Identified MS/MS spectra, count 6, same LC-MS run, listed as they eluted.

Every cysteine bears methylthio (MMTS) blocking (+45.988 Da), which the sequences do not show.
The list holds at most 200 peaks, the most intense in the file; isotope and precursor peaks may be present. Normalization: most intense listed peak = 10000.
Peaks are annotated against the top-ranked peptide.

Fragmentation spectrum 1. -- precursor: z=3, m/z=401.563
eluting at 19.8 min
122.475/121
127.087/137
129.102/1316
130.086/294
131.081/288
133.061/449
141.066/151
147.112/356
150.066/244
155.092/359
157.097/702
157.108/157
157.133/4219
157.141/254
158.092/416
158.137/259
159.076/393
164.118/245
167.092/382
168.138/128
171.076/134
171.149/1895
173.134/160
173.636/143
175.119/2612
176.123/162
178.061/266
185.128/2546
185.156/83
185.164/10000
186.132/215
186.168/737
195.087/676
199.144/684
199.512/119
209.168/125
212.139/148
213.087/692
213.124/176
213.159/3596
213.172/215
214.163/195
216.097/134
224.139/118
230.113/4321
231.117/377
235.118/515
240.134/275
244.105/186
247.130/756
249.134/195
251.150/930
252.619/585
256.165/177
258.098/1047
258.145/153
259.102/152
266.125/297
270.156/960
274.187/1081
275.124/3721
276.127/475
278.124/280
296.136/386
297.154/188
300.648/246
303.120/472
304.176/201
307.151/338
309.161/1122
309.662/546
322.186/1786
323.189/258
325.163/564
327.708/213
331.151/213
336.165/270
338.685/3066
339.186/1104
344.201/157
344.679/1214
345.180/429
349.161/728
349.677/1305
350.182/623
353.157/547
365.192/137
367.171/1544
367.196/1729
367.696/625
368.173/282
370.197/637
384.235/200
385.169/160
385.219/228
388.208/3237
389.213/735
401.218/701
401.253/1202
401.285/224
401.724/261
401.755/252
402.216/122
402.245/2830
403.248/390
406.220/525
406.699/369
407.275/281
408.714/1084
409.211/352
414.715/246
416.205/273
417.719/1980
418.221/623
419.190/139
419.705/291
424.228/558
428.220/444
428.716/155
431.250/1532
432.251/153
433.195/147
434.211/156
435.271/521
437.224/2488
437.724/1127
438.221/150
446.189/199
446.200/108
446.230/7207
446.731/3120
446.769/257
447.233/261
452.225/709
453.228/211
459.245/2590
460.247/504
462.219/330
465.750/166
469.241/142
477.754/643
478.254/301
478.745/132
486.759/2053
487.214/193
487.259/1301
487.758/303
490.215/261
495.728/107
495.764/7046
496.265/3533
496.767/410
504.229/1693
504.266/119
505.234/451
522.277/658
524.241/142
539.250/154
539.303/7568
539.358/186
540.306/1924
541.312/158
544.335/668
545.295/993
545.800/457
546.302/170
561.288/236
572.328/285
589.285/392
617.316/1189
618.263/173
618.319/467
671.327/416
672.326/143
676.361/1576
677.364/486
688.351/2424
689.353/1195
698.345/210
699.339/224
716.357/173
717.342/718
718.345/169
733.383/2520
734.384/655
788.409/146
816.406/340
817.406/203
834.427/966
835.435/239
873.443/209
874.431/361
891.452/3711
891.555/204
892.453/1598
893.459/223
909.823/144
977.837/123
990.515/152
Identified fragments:
mz,ion
175.12,y1 +R
274.19,y2 +V
539.30,y4 +HQ
270.16,y4²⁺
676.36,y5 +H
338.69,y5²⁺
733.38,y6 +G
367.20,y6²⁺
834.43,y7 +T
417.72,y7²⁺
891.45,y8 +G
446.23,y8²⁺
990.52,y9 +V
495.76,y9²⁺
545.30,y10²⁺ +V
213.16,b2 +IV
157.11,y1-H2O
158.09,y1-NH3
384.24,y3-H2O
385.22,y3-NH3
522.28,y4-NH3
716.36,y6-NH3
408.71,y7-H2O²⁺
873.44,y8-H2O
874.43,y8-NH3
437.22,y8-H2O²⁺
486.76,y9-H2O²⁺
185.16,a2
129.10,int VG-CO
131.08,int GT-CO
141.07,int GT-H2O
157.10,int VG
159.08,int GT
167.09,int GH-CO
171.15,int VV-CO
195.09,int GH
199.14,int VV
216.10,int GTG
240.13,int VGT-H2O
247.13,int HH-CO
256.17,int VVG
258.15,int VGT
266.13,int HQ
275.12,int HH
278.12,int TGH-H2O
296.14,int TGH
353.16,int GTGH
365.19,int HQV
433.20,int TGHH
176.12,y1 M+1
186.17,a2 M+1
214.16,b2 M+1
276.13,int HH M+1
339.19,y5²⁺ M+1
367.70,y6²⁺ M+1
418.22,y7²⁺ M+1
437.72,y8-H2O²⁺ M+1
446.73,y8²⁺ M+1
447.23,y8²⁺ M+2
487.26,y9-H2O²⁺ M+1
487.76,y9-H2O²⁺ M+2
496.27,y9²⁺ M+1
496.77,y9²⁺ M+2
540.31,y4 M+1
541.31,y4 M+2
545.80,y10²⁺ M+1
546.30,y10²⁺ M+2
677.36,y5 M+1
734.38,y6 M+1
835.44,y7 M+1
892.45,y8 M+1
893.46,y8 M+2
Call: IVVGTGHHQVR, very strong, 99%

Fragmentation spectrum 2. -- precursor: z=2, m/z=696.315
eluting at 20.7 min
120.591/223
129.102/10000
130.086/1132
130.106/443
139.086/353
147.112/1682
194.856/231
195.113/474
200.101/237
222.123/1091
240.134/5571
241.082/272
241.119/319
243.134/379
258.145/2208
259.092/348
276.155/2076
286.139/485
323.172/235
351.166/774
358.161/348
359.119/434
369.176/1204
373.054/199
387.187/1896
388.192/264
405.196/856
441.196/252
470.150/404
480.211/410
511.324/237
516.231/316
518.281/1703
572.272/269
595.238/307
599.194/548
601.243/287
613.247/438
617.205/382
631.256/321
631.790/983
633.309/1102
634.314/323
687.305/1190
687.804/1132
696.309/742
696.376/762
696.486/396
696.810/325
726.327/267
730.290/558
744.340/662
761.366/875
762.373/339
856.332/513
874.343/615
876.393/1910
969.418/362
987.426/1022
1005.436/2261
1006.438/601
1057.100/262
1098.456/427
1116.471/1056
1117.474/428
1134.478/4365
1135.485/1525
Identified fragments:
mz,ion
147.11,y1 +K
276.16,y2 +E
405.20,y3 +E
518.28,y4 +L
633.31,y5 +D
761.37,y6 +Q
876.39,y7 +D
1005.44,y8 +E
1134.48,y9 +E
631.79,y10²⁺ +K
258.15,b2 +EK
387.19,b3 +E
516.23,b4 +E
631.26,b5 +D
874.34,b7 +QD
987.43,b8 +L
1116.47,b9 +E
129.10,y1-H2O
130.09,y1-NH3
744.34,y6-NH3
240.13,b2-H2O
241.12,b2-NH3
369.18,b3-H2O
613.25,b5-H2O
856.33,b7-H2O
969.42,b8-H2O
1098.46,b9-H2O
687.31,precursor-H2O²⁺
696.31,precursor²⁺
241.08,int EE-H2O
243.13,int LE
259.09,int EE
358.16,int DLE
359.12,int DQD
130.11,y1-H2O M+1
388.19,b3 M+1
634.31,y5 M+1
687.80,precursor-H2O²⁺ M+1
696.81,precursor²⁺ M+1
762.37,y6 M+1
1006.44,y8 M+1
1117.47,b9 M+1
1135.49,y9 M+1
Call: EKEEDQDLEEK, strong, 90%

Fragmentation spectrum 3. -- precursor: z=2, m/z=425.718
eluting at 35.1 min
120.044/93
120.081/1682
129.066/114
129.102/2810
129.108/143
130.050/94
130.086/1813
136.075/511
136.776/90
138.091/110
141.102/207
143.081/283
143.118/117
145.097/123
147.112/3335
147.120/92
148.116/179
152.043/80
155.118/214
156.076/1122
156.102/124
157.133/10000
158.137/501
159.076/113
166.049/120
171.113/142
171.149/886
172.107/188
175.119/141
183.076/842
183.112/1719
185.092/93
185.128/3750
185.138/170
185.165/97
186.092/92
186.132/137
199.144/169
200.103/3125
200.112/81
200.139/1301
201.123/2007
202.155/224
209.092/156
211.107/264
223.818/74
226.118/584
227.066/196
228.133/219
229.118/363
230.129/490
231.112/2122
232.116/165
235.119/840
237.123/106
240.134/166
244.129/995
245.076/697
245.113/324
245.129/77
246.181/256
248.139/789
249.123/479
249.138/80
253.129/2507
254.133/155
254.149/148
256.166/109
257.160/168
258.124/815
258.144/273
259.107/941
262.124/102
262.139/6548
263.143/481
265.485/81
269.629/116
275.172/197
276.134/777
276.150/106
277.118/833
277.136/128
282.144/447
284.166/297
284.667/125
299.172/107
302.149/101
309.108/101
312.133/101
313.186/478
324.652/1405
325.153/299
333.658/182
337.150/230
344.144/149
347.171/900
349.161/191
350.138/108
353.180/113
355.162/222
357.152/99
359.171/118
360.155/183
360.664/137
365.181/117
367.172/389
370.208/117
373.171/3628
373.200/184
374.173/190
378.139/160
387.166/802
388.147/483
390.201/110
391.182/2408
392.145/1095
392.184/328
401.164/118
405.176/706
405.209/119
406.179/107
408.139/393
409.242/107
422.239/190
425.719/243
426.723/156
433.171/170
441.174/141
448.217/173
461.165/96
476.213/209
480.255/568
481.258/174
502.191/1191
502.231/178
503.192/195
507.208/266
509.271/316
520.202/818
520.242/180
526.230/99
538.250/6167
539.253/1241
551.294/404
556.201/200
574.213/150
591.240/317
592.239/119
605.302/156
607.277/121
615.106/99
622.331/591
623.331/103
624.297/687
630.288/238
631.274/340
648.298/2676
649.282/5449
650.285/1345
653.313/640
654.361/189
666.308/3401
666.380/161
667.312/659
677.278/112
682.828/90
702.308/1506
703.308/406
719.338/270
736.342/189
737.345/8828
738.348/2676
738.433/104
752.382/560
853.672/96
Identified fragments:
mz,ion
147.11,y1 +K
262.14,y2 +D
391.18,y3 +E
538.25,y4 +F
269.63,y4²⁺
666.31,y5 +Q
333.66,y5²⁺
737.35,y6 +A
185.13,b2 +LA
313.19,b3 +Q
129.10,y1-H2O
130.09,y1-NH3
244.13,y2-H2O
245.11,y2-NH3
373.17,y3-H2O
520.24,y4-H2O
648.30,y5-H2O
649.28,y5-NH3
324.65,y5-H2O²⁺
719.34,y6-H2O
360.66,y6-NH3²⁺
157.13,a2
425.72,precursor²⁺
172.11,int AQ-CO
200.10,int AQ
227.07,int ED-H2O
245.08,int ED
248.14,int QF-CO
249.12,int FE-CO
259.11,int FE-H2O
276.13,int QF
277.12,int FE
347.17,int AQF
387.17,int QFE-H2O
392.15,int FED
405.18,int QFE
476.21,int AQFE
520.20,int QFED
120.08,imm(F)
148.12,y1 M+1
158.14,a2 M+1
245.13,y2-H2O M+1
263.14,y2 M+1
277.14,int QF M+1
325.15,y5-H2O²⁺ M+1
374.17,y3-H2O M+1
392.18,y3 M+1
406.18,int QFE M+1
539.25,y4 M+1
650.29,y5-NH3 M+1
667.31,y5 M+1
738.35,y6 M+1
Call: LAQFEDK, very strong, 99%

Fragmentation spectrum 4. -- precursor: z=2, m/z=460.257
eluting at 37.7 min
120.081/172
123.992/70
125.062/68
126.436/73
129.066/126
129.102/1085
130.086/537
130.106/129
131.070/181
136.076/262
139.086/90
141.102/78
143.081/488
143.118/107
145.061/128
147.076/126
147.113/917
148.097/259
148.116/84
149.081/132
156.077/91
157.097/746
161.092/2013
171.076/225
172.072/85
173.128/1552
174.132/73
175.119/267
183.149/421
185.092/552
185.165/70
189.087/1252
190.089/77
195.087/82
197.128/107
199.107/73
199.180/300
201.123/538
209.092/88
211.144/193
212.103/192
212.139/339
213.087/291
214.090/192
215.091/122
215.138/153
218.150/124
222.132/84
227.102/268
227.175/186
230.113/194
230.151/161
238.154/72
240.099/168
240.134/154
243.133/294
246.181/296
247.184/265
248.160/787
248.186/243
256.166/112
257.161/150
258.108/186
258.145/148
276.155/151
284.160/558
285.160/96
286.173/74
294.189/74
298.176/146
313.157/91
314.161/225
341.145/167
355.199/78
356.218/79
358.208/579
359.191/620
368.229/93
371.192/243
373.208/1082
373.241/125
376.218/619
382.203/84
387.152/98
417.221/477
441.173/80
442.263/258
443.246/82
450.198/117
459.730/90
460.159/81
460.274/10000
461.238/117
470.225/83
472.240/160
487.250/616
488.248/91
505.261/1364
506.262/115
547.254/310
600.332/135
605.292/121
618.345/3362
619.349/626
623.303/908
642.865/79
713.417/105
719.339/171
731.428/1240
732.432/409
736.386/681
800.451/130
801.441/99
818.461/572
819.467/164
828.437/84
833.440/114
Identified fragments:
mz,ion
147.11,y1 +K
248.16,y2 +T
376.22,y3 +Q
505.26,y4 +E
618.35,y5 +L
731.43,y6 +I
818.46,y7 +S
189.09,b2 +TS
129.10,y1-H2O
130.09,y1-NH3
230.15,y2-H2O
358.21,y3-H2O
359.19,y3-NH3
487.25,y4-H2O
600.33,y5-H2O
713.42,y6-H2O
800.45,y7-H2O
801.44,y7-NH3
171.08,b2-H2O
284.16,b3-H2O
161.09,a2
173.13,int SI-CO
199.18,int IL-CO
201.12,int SI
212.10,int QT-H2O
215.14,int LE-CO
227.18,int IL
230.11,int QT
240.10,int EQ-H2O
243.13,int LE
258.11,int EQ
356.22,int ILE
371.19,int LEQ
443.25,int SILE
472.24,int LEQT
130.11,y1-H2O M+1
148.12,y1 M+1
174.13,int SI-CO M+1
190.09,b2 M+1
285.16,b3-H2O M+1
506.26,y4 M+1
619.35,y5 M+1
732.43,y6 M+1
819.47,y7 M+1
Call: TSILEQTK, very strong, 99%

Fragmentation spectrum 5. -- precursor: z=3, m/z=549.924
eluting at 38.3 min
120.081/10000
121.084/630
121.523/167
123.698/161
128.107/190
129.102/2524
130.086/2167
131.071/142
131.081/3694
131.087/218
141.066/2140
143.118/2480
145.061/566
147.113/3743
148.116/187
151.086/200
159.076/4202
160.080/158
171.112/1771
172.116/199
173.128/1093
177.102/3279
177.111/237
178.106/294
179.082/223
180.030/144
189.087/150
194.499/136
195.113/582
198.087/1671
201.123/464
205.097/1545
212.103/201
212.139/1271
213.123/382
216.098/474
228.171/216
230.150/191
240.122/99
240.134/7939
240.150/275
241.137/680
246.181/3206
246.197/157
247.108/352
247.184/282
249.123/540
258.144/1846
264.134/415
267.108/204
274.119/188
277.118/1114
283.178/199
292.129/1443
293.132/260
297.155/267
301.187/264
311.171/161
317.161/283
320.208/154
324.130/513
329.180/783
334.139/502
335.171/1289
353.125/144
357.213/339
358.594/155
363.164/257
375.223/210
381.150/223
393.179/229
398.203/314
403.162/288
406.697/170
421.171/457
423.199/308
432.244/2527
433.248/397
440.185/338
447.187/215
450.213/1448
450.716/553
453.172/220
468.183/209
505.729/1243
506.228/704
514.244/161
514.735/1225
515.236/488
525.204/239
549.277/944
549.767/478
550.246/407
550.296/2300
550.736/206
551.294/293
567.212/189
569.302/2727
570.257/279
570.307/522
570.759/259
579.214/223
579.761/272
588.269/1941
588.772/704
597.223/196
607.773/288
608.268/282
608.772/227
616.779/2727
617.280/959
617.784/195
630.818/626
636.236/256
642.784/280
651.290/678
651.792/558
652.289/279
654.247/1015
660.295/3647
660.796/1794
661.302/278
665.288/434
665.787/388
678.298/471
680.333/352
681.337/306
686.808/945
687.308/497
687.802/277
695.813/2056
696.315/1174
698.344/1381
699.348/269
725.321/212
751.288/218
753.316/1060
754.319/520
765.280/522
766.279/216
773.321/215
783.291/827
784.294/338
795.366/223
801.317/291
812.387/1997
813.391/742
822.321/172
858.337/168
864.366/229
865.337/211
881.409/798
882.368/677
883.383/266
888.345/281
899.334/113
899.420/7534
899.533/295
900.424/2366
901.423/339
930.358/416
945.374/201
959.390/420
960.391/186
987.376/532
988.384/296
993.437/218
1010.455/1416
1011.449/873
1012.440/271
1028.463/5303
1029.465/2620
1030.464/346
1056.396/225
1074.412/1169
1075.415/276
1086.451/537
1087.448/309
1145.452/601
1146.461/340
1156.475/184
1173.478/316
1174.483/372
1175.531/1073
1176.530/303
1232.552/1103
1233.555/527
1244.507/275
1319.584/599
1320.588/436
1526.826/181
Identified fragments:
mz,ion
147.11,y1 +K
246.18,y2 +V
375.22,y3 +E
432.24,y4 +G
569.30,y5 +H
698.34,y6 +E
812.39,y7 +N
406.70,y7²⁺
899.42,y8 +S
450.21,y8²⁺
1028.46,y9 +E
514.74,y9²⁺
1175.53,y10 +F
588.27,y10²⁺
1232.55,y11 +G
616.78,y11²⁺
1319.58,y12 +S
660.30,y12²⁺
695.81,y13²⁺ +A
159.08,b2 +GT
258.14,b3 +V
329.18,b4 +A
129.10,y1-H2O
130.09,y1-NH3
228.17,y2-H2O
357.21,y3-H2O
680.33,y6-H2O
795.37,y7-NH3
881.41,y8-H2O
1010.46,y9-H2O
505.73,y9-H2O²⁺
579.76,y10-NH3²⁺
607.77,y11-H2O²⁺
651.29,y12-H2O²⁺
686.81,y13-H2O²⁺
141.07,b2-H2O
240.13,b3-H2O
311.17,b4-H2O
398.20,b5-H2O
131.08,a2
230.15,a3
301.19,a4
143.12,int VA-CO
145.06,int SG
171.11,int VA
173.13,int TV-CO
177.10,int GF-CO
198.09,int ASG-H2O
201.12,int TV
205.10,int GF
216.10,int ASG
249.12,int FE-CO
267.11,int EH
274.12,int SGF-H2O
277.12,int FE
292.13,int SGF
324.13,int EHG
334.14,int GFE
363.16,int ASGF
381.15,int NEH
421.17,int SGFE
423.20,int HGEV
453.17,int EHGE
468.18,int SNEH
120.08,imm(F)
121.08,imm(F) M+1
148.12,y1 M+1
160.08,b2 M+1
172.12,int VA M+1
178.11,int GF-CO M+1
241.14,b3-H2O M+1
247.18,y2 M+1
293.13,int SGF M+1
433.25,y4 M+1
450.72,y8²⁺ M+1
506.23,y9-H2O²⁺ M+1
515.24,y9²⁺ M+1
570.31,y5 M+1
588.77,y10²⁺ M+1
617.28,y11²⁺ M+1
617.78,y11²⁺ M+2
651.79,y12-H2O²⁺ M+1
652.29,y12-H2O²⁺ M+2
660.80,y12²⁺ M+1
661.30,y12²⁺ M+2
681.34,y6-H2O M+1
687.31,y13-H2O²⁺ M+1
696.32,y13²⁺ M+1
699.35,y6 M+1
813.39,y7 M+1
900.42,y8 M+1
901.42,y8 M+2
1029.47,y9 M+1
1030.46,y9 M+2
1176.53,y10 M+1
1233.56,y11 M+1
1320.59,y12 M+1
Call: GTVASGFESNEHGEVK, very strong, 99%

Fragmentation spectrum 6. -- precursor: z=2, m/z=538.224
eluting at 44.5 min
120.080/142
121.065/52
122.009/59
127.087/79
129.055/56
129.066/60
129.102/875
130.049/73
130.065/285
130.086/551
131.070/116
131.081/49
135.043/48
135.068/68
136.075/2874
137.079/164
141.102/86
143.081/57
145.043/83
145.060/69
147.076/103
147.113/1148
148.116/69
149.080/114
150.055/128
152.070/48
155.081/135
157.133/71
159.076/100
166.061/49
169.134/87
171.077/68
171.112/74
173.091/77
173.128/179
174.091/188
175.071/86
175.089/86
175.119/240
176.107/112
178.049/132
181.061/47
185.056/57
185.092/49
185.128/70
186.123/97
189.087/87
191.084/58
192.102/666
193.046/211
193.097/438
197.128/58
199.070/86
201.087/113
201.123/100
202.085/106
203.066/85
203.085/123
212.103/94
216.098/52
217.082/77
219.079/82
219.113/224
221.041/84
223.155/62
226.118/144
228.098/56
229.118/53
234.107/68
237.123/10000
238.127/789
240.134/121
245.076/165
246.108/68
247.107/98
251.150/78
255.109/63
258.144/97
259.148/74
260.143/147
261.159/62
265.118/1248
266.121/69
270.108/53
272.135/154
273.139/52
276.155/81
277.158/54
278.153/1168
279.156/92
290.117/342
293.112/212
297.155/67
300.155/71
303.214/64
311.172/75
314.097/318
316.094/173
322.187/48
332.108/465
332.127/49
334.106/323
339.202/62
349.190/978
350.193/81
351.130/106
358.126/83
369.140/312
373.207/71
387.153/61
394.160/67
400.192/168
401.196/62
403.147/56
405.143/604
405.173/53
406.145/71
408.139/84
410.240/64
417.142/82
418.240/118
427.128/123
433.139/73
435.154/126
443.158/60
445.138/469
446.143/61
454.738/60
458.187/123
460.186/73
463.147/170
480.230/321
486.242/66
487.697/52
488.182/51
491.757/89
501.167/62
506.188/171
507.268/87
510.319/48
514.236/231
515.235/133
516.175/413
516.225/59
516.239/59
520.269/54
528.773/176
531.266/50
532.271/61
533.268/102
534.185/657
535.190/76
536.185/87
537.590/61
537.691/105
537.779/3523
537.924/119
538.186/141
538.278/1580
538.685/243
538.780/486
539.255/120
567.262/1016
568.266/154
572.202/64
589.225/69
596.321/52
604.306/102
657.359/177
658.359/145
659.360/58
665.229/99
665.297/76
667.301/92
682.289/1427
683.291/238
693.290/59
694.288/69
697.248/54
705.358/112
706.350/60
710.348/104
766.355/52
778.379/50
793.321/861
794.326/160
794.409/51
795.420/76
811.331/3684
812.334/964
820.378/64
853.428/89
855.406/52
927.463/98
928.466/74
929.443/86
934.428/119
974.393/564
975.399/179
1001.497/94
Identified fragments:
mz,ion
147.11,y1 +K
278.15,y2 +M
349.19,y3 +A
480.23,y4 +M
567.26,y5 +S
682.29,y6 +D
811.33,y7 +E
974.39,y8 +Y
487.70,y8²⁺
265.12,b2 +TY
394.16,b3 +E
129.10,y1-H2O
130.09,y1-NH3
260.14,y2-H2O
793.32,y7-H2O
247.11,b2-H2O
237.12,a2
175.07,int DS-CO
175.09,int MA-CO
185.06,int DS-H2O
191.08,int SM-CO
203.07,int DS
203.09,int MA
217.08,int ED-CO
219.08,int SM
245.08,int ED
290.12,int SMA
293.11,int YE
314.10,int EDS-H2O
316.09,int DSM-H2O
332.11,int EDS
334.11,int DSM
405.14,int DSMA
408.14,int YED
463.15,int EDSM
136.08,imm(Y)
137.08,imm(Y) M+1
148.12,y1 M+1
238.13,a2 M+1
266.12,b2 M+1
279.16,y2 M+1
350.19,y3 M+1
406.15,int DSMA M+1
568.27,y5 M+1
683.29,y6 M+1
794.33,y7-H2O M+1
812.33,y7 M+1
975.40,y8 M+1
Call: TYEDSMAMK, very strong, 99%

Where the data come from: Biological source: Marchantia polymorpha. Proteolytic enzyme: trypsin. The spectra come from Orbitrap Exploris 480, and fragmentation was by HCD.